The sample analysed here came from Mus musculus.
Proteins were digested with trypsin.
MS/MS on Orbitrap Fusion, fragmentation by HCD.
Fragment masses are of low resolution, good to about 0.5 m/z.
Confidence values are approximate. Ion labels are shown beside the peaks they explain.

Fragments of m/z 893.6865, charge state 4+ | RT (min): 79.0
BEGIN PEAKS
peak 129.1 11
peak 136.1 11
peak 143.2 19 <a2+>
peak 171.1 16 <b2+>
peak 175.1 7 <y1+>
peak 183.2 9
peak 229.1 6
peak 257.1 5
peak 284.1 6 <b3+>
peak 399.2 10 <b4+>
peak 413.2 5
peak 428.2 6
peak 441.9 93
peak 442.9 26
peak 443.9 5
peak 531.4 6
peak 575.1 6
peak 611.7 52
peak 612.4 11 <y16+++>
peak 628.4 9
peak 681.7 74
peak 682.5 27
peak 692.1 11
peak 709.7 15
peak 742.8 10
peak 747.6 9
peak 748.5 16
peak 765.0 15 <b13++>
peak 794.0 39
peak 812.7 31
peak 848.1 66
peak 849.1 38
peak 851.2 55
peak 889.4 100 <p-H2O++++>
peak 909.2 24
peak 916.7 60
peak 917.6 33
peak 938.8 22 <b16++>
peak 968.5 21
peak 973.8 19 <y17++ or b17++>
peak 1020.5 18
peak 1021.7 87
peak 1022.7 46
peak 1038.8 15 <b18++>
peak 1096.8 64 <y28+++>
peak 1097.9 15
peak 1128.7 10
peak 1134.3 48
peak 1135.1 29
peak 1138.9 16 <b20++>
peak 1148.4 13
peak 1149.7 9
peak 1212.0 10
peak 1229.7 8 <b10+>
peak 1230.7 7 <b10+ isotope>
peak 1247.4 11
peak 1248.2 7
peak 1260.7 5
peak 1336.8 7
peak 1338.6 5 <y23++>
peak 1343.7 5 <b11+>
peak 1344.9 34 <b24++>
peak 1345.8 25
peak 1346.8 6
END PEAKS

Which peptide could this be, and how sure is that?
AVIDLNNRWFNGQPIHAELSPVTDFREACCR
Confidence: 99%
Other contenders: none in contention

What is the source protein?
Splicing factor U2AF 35 kDa subunit (U2af1, Q9D883), residues 126 to 156.